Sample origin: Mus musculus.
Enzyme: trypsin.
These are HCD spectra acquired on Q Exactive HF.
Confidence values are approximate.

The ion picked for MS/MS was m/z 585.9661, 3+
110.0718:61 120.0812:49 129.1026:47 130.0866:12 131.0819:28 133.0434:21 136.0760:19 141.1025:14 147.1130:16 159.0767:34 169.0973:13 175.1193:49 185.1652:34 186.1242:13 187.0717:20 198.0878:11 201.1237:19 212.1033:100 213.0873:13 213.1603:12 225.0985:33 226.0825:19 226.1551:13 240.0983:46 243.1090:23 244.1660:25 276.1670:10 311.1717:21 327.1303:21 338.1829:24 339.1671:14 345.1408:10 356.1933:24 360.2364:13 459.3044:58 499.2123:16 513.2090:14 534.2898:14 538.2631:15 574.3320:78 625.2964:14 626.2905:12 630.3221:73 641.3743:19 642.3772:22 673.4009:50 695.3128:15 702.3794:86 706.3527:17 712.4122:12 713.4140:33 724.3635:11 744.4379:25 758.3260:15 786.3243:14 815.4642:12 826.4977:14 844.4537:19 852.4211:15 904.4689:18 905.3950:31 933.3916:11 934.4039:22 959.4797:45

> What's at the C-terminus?
R, arginine.

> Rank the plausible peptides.
SALEHSVQC(cam)AVDVK(cam)R
How sure: 90%

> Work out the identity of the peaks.
574.3320 (y4) | 110.0718 (Imm-H) | 459.3044 (y3) | 673.4009 (y5) | 175.1193 (y1) | 159.0767 (b2) | 131.0819 (a2) | 744.4379 (y6) | 244.1660 (a3) | 133.0434 (Imm-C(cam)) | 904.4689 (y7) | 706.3527 (b7-H2O) | 852.4211 (b8) | 538.2631 (b5) | 625.2964 (b6) | 360.2364 (y2) | 724.3635 (b7)

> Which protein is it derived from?
Catalase (Cat, P24270), residues 417 to 431.